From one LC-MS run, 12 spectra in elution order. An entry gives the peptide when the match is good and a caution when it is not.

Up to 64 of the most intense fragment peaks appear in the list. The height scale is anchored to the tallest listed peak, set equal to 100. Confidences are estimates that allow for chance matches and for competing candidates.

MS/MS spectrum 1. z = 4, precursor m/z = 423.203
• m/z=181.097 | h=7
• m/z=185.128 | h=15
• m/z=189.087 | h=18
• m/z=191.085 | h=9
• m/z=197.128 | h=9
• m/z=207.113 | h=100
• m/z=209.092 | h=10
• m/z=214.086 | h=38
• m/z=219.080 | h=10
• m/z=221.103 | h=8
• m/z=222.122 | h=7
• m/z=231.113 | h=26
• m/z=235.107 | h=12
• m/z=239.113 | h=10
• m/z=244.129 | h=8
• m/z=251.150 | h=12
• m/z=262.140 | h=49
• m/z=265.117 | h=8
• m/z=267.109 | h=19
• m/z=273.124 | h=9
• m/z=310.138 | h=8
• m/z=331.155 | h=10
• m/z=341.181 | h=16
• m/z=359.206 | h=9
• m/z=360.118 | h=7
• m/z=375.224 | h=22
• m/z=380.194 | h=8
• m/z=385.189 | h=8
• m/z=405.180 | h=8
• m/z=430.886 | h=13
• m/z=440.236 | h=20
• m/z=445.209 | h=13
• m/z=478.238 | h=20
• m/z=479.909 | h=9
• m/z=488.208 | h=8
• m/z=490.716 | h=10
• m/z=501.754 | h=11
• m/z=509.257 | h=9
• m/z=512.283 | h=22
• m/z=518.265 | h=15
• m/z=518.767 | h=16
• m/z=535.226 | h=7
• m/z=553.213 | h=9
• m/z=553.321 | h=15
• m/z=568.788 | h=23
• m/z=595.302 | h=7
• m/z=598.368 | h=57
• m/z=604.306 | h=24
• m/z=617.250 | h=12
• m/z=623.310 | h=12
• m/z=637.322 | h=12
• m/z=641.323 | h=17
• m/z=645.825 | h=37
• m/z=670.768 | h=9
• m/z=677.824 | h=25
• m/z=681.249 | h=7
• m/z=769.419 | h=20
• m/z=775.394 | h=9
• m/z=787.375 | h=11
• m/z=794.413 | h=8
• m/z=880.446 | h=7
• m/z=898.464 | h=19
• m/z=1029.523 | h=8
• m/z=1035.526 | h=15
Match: TSFM(+15.99)ATHEKEHLDK (very high)
Peak annotations: 262.140 y2; 645.825 y11-CH4SO 2+; 677.824 y11 2+; 604.306 y10 2+; 568.788 y9 2+; 512.283 y4; 375.224 y3; 769.419 y6; 898.464 y7; 189.087 b2; 641.323 y5; 518.767 y8 2+ isotope; 1035.526 y8; 518.265 y8 2+; 623.310 y5-H2O; 509.257 y8-H2O 2+; 380.194 int(EHL); 244.129 y2-H2O; 880.446 y7-H2O; 595.302 y10-H2O 2+

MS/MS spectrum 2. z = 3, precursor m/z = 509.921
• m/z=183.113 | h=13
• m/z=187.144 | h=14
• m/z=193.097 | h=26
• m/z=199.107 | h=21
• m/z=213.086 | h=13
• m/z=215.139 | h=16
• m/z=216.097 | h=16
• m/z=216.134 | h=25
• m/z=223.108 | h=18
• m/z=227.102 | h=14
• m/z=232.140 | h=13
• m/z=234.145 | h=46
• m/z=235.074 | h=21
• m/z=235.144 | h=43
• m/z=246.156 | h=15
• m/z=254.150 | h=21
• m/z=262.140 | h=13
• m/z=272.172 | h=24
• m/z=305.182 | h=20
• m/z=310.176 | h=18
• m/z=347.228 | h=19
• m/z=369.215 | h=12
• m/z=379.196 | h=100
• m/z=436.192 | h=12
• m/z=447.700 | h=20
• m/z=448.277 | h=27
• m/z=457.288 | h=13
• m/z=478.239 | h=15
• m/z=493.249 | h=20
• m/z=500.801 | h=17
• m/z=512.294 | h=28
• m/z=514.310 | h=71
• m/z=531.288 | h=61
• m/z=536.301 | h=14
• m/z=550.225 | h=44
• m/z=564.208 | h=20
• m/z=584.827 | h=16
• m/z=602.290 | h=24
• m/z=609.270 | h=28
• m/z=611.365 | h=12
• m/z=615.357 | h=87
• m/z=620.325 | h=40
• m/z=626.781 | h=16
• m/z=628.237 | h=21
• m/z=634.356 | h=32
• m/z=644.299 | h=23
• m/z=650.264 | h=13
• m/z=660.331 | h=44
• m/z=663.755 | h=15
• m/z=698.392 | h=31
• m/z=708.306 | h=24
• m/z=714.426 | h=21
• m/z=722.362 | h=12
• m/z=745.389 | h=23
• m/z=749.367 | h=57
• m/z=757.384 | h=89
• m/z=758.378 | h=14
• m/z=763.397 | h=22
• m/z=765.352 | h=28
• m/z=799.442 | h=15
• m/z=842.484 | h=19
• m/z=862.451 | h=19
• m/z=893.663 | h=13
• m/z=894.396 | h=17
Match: YDRDSKEWTLSK (very high)
Peak annotations: 234.145 y2; 550.225 b4; 634.356 y5; 765.352 b6; 448.277 y4; 216.134 y2-H2O; 745.389 y6-H2O; 763.397 y6; 447.700 b7 2+; 347.228 y3; 894.396 b7
Probable second peptide in the scan: GTLESDIASK [z=2] - 305.182 y3; 620.325 y6; 749.367 y7; 862.451 y8

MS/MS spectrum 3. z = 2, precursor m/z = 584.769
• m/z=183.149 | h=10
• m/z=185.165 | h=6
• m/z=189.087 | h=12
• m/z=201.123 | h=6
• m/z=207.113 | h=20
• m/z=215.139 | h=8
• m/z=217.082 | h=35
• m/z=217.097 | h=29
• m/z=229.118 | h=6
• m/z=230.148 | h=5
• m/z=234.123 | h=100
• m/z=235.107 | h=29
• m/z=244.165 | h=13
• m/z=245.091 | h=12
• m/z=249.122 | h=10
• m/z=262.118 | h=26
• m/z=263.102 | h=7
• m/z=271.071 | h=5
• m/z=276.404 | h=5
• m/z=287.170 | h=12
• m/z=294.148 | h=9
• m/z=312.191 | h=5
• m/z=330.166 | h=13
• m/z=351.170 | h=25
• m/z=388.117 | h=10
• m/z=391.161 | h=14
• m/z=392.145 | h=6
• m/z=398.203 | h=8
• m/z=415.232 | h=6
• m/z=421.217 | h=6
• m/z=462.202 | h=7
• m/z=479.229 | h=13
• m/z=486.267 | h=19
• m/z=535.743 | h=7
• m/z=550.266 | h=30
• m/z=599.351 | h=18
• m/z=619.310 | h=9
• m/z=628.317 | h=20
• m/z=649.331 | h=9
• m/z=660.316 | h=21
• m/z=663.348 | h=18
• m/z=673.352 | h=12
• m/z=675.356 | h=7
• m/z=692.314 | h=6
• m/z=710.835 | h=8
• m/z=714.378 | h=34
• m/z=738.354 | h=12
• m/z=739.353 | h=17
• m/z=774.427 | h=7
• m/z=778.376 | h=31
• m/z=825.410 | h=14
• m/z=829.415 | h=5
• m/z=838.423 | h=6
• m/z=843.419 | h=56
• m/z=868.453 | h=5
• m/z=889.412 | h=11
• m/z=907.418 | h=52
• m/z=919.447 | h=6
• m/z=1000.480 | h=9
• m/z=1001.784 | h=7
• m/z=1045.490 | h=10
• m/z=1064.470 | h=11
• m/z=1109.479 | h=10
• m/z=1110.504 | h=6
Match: NFEDLAQGM(+15.99)K (very high)
Peak annotations: 234.123 a2; 843.419 y8-CH4SO; 907.418 y8; 714.378 y7-CH4SO; 778.376 y7; 550.266 y5; 262.118 b2; 351.170 y3; 486.267 y5-CH4SO; 599.351 y6-CH4SO; 663.348 y6; 391.161 b3; 479.229 y4; 245.091 b2-NH3; 287.170 y3-CH4SO; 889.412 y8-H2O; 294.148 y2; 462.202 y4-NH3; 415.232 y4-CH4SO; 392.145 int(FED); 230.148 y2-CH4SO

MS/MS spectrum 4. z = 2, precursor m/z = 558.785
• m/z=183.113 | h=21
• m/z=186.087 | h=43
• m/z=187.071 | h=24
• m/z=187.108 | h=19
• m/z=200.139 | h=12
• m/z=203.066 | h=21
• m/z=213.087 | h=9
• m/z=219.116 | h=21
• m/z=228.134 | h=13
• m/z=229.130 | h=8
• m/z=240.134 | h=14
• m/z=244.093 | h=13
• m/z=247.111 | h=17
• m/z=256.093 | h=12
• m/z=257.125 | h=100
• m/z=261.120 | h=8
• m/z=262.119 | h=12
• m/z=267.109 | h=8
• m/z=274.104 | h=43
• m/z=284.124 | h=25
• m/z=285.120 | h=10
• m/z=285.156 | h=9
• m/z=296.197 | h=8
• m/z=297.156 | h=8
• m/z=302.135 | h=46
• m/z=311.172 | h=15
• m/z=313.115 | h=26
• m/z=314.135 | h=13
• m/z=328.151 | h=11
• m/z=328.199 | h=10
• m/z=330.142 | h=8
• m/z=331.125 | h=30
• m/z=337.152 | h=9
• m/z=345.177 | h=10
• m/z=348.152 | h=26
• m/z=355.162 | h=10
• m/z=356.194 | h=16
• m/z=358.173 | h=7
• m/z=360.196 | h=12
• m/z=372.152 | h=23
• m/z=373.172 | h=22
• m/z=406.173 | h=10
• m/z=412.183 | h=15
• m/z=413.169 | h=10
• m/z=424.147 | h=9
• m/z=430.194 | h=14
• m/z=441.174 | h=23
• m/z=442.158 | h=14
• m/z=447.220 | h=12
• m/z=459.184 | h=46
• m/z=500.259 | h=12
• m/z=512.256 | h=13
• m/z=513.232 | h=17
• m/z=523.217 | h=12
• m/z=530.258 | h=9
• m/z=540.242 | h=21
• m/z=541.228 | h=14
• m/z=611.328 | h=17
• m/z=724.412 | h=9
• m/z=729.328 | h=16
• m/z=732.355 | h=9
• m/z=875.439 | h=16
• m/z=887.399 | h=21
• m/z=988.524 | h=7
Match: GGFMIVGGGHGK (high)
Peak annotations: 187.108 y2-NH3; 611.328 y7; 512.256 y6; 262.119 b3; 724.412 y8
Probable second peptide in the scan: M(+15.99)VLPDTLGTGGDSHTR [z=3] - 247.111 b2; 360.196 b3; 500.259 y4; 729.328 y7; 887.399 y9

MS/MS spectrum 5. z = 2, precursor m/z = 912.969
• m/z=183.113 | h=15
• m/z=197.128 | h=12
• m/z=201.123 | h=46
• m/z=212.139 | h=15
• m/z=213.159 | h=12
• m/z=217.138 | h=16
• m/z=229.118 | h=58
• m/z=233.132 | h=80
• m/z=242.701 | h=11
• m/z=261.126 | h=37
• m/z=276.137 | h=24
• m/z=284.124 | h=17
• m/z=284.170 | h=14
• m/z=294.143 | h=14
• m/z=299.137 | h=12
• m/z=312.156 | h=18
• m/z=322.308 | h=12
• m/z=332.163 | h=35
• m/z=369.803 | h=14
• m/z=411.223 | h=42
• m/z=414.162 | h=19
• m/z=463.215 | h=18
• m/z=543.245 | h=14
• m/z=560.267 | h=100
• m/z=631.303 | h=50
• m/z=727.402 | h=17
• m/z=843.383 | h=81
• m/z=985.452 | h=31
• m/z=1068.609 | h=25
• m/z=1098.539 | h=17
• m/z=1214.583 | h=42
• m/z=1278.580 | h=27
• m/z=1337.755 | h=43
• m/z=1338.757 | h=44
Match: VEVTVQALAAPDAPSNDK (high)
Peak annotations: 560.267 y5; 843.383 y8; 229.118 b2; 631.303 y6; 201.123 a2; 411.223 b4-H2O; 985.452 y10; 414.162 int(PSND); 463.215 y4; 284.124 int(APD); 727.402 b7; 1098.539 y11; 543.245 y5-NH3; 299.137 int(PSN)

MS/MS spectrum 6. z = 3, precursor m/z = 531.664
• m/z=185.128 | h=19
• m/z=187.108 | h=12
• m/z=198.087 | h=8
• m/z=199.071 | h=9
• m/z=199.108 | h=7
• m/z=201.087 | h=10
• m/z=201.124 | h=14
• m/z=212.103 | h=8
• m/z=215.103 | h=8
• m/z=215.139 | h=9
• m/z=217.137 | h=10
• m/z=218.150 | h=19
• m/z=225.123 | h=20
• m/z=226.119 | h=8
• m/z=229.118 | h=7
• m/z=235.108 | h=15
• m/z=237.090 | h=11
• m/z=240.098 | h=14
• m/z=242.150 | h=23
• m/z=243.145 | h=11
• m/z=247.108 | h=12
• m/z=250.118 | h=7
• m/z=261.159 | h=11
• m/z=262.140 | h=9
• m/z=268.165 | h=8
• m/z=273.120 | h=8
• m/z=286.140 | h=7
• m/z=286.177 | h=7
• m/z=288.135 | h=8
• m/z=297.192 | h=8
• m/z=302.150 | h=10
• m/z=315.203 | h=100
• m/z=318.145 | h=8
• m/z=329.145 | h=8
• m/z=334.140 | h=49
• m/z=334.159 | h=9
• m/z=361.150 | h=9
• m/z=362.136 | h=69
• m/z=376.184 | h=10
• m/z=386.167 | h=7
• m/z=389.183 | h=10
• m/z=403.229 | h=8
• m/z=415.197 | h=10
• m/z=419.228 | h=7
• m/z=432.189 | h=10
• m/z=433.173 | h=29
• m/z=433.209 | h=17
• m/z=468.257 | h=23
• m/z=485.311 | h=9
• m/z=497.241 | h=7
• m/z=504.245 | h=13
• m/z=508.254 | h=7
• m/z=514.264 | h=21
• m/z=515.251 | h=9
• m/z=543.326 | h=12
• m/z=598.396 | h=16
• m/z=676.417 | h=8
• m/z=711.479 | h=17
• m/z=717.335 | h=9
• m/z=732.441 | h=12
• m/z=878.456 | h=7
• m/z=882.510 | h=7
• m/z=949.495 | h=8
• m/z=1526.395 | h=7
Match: LQEAVNKVILAVPAK (high)
Peak annotations: 315.203 y3; 242.150 b2; 225.123 b2-NH3; 218.150 y2; 711.479 y7; 598.396 y6; 201.124 y2-NH3; 485.311 y5; 297.192 y3-H2O; 268.165 int(AVP); 329.145 int(QEA); 676.417 y13 2+; 882.510 b8

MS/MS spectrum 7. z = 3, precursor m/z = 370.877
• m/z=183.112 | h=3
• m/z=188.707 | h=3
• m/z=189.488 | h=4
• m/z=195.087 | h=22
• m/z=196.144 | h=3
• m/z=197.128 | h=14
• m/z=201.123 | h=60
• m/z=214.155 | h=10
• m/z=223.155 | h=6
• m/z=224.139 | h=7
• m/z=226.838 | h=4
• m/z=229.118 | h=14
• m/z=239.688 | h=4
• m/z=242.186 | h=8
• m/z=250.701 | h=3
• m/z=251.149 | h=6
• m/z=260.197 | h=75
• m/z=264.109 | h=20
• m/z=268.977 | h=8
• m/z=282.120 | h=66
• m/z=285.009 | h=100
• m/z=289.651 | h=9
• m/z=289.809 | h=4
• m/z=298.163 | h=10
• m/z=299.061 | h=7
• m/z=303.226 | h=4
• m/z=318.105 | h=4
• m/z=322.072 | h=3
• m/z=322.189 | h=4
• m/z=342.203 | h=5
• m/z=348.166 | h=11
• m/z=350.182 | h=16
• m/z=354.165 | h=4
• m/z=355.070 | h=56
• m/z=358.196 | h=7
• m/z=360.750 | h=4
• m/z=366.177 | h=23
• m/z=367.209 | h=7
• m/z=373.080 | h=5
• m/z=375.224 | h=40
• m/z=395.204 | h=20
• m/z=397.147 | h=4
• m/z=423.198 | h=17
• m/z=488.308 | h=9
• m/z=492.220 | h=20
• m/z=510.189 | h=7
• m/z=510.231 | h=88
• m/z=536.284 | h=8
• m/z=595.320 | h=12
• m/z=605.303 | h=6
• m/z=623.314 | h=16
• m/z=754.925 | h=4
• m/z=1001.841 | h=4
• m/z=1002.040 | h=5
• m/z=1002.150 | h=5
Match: SGHLDLIDLK (very high)
Peak annotations: 510.231 b5; 260.197 y2; 282.120 b3; 201.123 int(LD-CO); 375.224 y3; 366.177 int(HLD); 195.087 int(GH); 492.220 b5-H2O; 264.109 b3-H2O; 395.204 b4; 423.198 int(GHLD); 623.314 b6; 229.118 int(LD); 595.320 a6; 488.308 y4; 242.186 y2-H2O; 367.209 a4; 358.196 y3-NH3; 251.149 int(HL); 223.155 int(HL-CO); 605.303 b6-H2O; 342.203 int(LDL)

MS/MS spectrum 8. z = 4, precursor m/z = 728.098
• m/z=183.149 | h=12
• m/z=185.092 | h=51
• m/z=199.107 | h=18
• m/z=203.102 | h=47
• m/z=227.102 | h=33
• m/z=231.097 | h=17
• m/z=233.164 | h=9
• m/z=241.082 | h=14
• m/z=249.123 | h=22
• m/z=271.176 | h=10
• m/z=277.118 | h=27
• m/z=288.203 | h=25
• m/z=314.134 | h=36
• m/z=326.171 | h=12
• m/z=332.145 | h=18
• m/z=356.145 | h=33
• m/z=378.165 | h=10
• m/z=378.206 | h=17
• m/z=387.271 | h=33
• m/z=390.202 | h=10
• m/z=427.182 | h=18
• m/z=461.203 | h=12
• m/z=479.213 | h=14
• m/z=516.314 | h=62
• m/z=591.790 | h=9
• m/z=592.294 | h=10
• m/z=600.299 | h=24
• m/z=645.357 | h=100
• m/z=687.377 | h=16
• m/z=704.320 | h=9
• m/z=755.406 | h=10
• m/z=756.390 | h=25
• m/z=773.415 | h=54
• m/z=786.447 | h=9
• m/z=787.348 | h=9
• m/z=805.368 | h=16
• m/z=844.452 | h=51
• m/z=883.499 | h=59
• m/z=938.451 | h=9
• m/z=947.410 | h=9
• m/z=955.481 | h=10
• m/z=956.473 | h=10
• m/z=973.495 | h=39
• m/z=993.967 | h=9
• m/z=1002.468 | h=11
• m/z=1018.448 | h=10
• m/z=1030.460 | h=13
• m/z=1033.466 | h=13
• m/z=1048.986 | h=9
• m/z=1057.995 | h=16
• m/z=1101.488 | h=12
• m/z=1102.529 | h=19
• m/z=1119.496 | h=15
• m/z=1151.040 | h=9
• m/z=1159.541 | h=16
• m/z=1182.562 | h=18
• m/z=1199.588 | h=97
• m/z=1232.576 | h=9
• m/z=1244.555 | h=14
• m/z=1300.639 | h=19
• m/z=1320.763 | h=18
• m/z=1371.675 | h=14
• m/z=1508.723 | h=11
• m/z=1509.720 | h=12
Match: TTEFLWQEGHTAHATPEEAQEEVIR (very high)
Peak annotations: 645.357 y5; 1199.588 y10; 516.314 y4; 773.415 y6; 185.092 b2-H2O; 844.452 y7; 203.102 b2; 973.495 y8; 314.134 b3-H2O; 387.271 y3; 356.145 int(PEE); 227.102 int(PE); 277.118 int(EF); 288.203 y2; 756.390 y6-NH3; 600.299 y10 2+; 249.123 int(EF-CO); 1300.639 y11; 1102.529 y9; 1182.562 y10-NH3; 199.107 int(TP); 332.145 b3; 427.182 int(PEEA); 378.206 y6-H2O 2+; 231.097 int(TE); 805.368 b14 2+; 1159.541 y20 2+; 1057.995 y19-NH3 2+; 479.213 b4; 1371.675 y12; 1033.466 b18 2+; 1509.720 y13 isotope; 461.203 b4-H2O; 1508.723 y13; 1002.468 y18 2+; 390.202 int(EFL); 271.176 y2-NH3; 755.406 y6-H2O; 592.294 b5; 956.473 y8-NH3; 378.165 int(TEF); 955.481 y8-H2O; 1018.448 b8-NH3; 1151.040 y20-NH3 2+; 993.967 y18-NH3 2+; 591.790 y10-NH3 2+
Probable second peptide in the scan: GM(+15.99)SAVNTGKPIQVPVGGEVLGR [z=3] - 687.377 y7; 786.447 y8; 883.499 y9; 1320.763 y13

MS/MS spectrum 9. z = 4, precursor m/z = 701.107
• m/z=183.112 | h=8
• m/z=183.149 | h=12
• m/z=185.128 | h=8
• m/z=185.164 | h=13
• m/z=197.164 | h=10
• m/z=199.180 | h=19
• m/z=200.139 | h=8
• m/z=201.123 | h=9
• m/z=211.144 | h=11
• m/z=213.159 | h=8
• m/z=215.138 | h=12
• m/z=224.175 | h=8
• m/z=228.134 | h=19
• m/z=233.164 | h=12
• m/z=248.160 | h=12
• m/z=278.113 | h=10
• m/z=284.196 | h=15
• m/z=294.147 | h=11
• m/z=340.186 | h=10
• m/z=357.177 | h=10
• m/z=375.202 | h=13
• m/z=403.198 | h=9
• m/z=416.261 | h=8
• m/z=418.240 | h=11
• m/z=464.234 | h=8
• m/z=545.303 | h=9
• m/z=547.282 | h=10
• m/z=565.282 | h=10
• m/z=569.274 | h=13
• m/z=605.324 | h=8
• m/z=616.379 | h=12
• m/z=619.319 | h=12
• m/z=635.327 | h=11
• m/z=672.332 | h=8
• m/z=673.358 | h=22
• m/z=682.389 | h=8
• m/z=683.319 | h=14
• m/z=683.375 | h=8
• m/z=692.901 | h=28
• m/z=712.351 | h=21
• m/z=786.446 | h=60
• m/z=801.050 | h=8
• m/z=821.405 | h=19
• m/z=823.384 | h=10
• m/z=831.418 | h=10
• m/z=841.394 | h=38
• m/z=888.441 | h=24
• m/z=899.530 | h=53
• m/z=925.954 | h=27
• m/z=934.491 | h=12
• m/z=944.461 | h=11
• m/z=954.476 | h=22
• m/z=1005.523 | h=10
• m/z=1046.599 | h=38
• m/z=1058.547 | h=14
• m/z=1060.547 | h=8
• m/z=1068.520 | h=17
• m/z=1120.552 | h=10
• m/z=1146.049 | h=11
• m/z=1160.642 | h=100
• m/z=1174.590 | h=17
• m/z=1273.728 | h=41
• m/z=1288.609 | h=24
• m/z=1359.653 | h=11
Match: VALVQPDIDPHEKWDGLGPEETLSR (high)
Peak annotations: 925.954 y16 2+; 888.441 y8; 284.196 b3; 1058.547 y10; 934.491 b9-NH3; 1359.653 y12; 1146.049 y20 2+; 831.418 y7; 605.324 y5
Probable second peptide in the scan: AVNAAHAWLADANLNGAFM(+15.99)K [z=3] - 294.147 y2; 569.274 y5; 635.327 b7; 683.319 y6; 821.405 b8; 1005.523 b10; 1120.552 b11

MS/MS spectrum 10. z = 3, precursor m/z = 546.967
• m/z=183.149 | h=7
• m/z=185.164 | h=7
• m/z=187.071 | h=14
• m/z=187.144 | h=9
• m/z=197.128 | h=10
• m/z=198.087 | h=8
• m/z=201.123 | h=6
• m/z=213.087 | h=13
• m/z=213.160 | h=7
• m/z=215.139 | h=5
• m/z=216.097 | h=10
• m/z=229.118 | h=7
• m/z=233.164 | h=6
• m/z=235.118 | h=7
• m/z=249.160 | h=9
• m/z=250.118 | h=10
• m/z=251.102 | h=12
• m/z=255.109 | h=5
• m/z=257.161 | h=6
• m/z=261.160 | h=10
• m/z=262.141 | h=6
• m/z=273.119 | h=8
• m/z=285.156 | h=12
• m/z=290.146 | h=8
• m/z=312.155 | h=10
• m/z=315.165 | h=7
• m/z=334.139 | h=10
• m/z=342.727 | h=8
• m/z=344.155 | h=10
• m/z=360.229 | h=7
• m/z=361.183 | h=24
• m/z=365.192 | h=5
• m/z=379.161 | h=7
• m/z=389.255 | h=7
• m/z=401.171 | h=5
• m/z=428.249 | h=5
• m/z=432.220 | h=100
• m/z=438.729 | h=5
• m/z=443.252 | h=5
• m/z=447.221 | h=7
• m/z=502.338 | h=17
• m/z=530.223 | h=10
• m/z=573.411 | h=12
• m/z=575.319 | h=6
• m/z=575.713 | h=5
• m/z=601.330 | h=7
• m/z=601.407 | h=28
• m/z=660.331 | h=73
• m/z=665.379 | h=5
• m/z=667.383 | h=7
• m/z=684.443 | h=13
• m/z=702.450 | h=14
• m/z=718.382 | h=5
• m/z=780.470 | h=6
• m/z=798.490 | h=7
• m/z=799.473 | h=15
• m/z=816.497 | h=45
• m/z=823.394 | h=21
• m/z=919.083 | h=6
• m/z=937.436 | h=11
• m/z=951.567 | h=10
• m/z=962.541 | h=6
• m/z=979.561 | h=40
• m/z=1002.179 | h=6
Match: KLFLVTNYLDAADR (very high)
Peak annotations: 432.220 y4; 660.331 y6; 816.497 b7; 979.561 b8; 601.407 b5; 361.183 y3; 823.394 y7; 502.338 b4; 799.473 b7-NH3; 702.450 b6; 187.071 int(DA); 684.443 b6-H2O; 573.411 a5; 937.436 y8; 530.223 y5-NH3; 216.097 int(TN); 261.160 int(LF); 344.155 y3-NH3; 951.567 a8; 342.727 b6-H2O 2+; 290.146 y2; 273.119 y2-NH3; 198.087 int(TN-H2O); 229.118 int(LD); 213.160 int(LV); 389.255 b3; 360.229 int(FLV); 798.490 b7-H2O; 379.161 int(TNY); 315.165 int(VTN); 185.164 int(LV-CO); 962.541 b8-NH3; 201.123 int(VT); 233.164 int(LF-CO); 428.249 int(LVTN)

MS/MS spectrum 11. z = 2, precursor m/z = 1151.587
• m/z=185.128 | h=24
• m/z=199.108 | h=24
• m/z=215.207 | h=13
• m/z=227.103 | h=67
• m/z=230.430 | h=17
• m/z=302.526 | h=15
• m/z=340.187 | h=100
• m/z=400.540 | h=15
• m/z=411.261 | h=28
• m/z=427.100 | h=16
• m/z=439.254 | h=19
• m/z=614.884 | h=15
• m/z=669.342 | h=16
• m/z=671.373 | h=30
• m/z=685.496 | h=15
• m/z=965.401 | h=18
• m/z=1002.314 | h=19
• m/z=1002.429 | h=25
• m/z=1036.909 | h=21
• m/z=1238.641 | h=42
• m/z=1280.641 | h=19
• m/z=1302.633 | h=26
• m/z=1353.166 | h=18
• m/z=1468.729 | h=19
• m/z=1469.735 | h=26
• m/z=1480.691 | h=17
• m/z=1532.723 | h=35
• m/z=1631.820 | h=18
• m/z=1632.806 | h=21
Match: ALFPELVTEGPDGAAVNM(+15.99)DVLK (low)
Peak annotations: 340.187 int(PEL); 1238.641 y13-CH4SO; 1532.723 y15; 671.373 b6; 1469.735 b15 isotope; 1302.633 y13; 185.128 b2; 439.254 int(PELV); 1468.729 b15; 669.342 int(PELVTE)

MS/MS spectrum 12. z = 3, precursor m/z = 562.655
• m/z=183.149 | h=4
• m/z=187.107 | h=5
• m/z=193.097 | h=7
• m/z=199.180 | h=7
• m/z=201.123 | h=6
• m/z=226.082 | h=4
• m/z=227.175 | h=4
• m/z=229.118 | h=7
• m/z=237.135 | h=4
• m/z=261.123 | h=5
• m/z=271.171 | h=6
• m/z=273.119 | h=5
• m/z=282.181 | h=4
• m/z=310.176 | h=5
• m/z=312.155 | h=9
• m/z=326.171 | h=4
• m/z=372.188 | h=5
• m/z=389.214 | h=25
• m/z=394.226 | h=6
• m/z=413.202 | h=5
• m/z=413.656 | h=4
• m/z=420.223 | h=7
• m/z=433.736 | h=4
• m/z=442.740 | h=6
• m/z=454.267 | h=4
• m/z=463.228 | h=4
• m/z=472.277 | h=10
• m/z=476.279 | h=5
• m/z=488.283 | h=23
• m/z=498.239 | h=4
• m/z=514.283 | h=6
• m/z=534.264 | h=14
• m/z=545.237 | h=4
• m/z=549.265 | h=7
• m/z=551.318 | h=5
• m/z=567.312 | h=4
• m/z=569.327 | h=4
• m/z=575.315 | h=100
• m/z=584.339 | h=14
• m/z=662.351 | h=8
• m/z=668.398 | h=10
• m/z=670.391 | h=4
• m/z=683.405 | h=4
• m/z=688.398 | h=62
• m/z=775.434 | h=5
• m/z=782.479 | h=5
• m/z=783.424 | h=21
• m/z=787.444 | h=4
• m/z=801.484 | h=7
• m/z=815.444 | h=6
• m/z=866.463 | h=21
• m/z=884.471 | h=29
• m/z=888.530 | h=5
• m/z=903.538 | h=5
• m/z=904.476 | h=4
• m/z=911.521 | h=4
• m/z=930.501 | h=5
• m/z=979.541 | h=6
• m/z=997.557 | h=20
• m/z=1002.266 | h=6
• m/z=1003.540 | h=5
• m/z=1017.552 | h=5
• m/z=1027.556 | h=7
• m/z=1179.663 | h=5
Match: KEVQVVVELLEWSK (high)
Peak annotations: 584.339 b5; 662.351 y5; 420.223 y3; 549.265 y4; 775.434 y6; 1003.540 y8; 782.479 b7; 911.521 b8; 567.312 b5-NH3; 904.476 y7; 683.405 b6
Probable second peptide in the scan: KLETPVDTLLSVVDR [z=3] - 389.214 y3; 472.277 b4; 488.283 y4; 569.327 b5; 575.315 y5; 668.398 b6; 688.398 y6; 783.424 b7; 801.484 y7; 884.471 b8; 997.557 b9; 1017.552 y9

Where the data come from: The sample was taken from Chlorobaculum tepidum TLS. Conditions of this sample: material: whole cell lysate; time: 20 hours post incubation. For digestion, trypsin was used. MS/MS fragmentation: HCD.